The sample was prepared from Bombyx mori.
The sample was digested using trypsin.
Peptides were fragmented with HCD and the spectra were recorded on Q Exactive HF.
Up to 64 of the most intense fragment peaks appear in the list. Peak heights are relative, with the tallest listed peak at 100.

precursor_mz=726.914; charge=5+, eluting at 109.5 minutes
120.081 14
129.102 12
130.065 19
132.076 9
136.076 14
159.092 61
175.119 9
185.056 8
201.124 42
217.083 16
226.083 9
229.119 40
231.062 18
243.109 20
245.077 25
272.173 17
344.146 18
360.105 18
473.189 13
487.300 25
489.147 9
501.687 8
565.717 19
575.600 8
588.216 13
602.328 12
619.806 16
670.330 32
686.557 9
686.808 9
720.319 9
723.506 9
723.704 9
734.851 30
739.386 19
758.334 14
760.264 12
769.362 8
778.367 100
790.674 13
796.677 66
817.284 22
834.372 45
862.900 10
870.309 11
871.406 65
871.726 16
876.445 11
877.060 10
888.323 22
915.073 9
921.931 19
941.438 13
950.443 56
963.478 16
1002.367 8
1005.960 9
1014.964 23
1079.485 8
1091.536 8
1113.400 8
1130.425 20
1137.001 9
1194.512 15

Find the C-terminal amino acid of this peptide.
Arginine (R).

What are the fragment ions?
175.119 = y1, 272.173 = y2, 487.300 = y4, 602.328 = y5, 739.386 = y6, 876.445 = y7, 963.478 = y8, 1091.536 = y9, 619.806 = y10^2, 670.330 = y11^2, 734.851 = y12^2, 778.367 = y13^2, 871.406 = y14^2, 921.931 = y15^2, 950.443 = y16^2, 1014.964 = y17^2, 1079.485 = y18^2, 1137.001 = y19^2, 758.334 = y19^3, 1194.512 = y20^2, 796.677 = y20^3, 834.372 = y21^3, 877.060 = y22^3, 915.073 = y23^3, 229.119 = b2, 344.146 = b3, 473.189 = b4, 588.216 = b5, 760.264 = b7, 817.284 = b8, 888.323 = b9, 1002.367 = b10, 1130.425 = b11, 769.362 = y13-H2O^2, 862.900 = y14-NH3^2, 941.438 = y16-H2O^2, 1005.960 = y17-H2O^2, 870.309 = b9-H2O, 1113.400 = b11-NH3, 201.124 = a2, 723.506 = p-NH3^5, 217.083 = SE internal, 231.062 = DD internal, 243.109 = NQ internal, 245.077 = ED internal, 360.105 = DED internal, 489.147 = EDED internal, 120.081 = imm. F, 159.092 = imm. W, 723.704 = p-NH3^5 13C

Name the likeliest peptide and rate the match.
VEDEDGDGANQLDDEEGTWSETFQSHHDSKPR
ID confidence: 99%

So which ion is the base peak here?
The ion y13^2 accounts for m/z 778.367: the last 13 residues (SETFQSHHDSKPR), charge 2+.

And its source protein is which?
Glucosidase II subunit alpha (101739156, L8B8U1), residues 182 to 213.

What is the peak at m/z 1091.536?
The ion at m/z 1091.536 is y9, corresponding to the last 9 residues (QSHHDSKPR), charge 1+.

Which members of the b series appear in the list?
b2, b3, b4, b5, b7, b8, b9, b10 and b11.